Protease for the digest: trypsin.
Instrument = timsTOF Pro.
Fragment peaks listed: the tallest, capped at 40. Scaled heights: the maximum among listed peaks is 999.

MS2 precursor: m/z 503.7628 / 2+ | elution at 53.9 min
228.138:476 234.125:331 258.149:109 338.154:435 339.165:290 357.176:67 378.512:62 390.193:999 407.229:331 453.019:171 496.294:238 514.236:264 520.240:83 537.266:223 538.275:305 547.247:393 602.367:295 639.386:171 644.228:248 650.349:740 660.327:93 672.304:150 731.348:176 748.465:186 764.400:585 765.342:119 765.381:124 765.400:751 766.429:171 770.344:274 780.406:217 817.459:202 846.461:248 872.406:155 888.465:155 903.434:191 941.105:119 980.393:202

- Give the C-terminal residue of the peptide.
  Lysine, K.

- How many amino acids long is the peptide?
  8 residues.

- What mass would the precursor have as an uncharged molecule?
  Applying (m/z − 1.00728) × 2 yields 1005.511 Da.

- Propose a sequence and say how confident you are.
  ELNLFNEK - almost certain

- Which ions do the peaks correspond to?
  390.193 → y3
537.266 → y4
650.349 → y5
357.176 → b3
520.240 → y4-NH3
339.165 → b3-H2O

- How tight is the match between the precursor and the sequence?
  Calculated m/z 503.7638 implies an error of -2.0 ppm.